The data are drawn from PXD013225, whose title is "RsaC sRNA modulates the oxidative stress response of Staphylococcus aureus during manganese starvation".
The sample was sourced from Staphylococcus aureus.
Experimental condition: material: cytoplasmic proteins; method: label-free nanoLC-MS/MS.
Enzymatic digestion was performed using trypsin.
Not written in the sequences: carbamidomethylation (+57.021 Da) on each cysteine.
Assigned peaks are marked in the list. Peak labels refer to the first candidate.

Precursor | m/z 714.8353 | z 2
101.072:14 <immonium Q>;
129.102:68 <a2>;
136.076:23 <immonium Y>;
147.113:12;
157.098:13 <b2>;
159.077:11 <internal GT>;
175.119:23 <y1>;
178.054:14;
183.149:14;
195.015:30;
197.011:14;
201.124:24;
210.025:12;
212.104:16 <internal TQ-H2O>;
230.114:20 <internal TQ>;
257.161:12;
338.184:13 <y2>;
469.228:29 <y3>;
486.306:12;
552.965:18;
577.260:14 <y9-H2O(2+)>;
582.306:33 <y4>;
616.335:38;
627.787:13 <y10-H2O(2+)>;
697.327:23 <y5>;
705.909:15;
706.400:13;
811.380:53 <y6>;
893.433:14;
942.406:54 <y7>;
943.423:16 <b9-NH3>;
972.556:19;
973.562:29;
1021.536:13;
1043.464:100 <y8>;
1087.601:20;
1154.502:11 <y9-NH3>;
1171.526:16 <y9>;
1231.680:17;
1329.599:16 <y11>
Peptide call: VGTQTMNDIMYR
Conf.: 0.99
Formula: C59H97N17O20S2
Theoretical neutral mass: 1427.6537 Da
Precursor mass error: +1.6 ppm
Share of listed intensity explained: 63%
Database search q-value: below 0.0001
Neutral mass: 1427.656 Da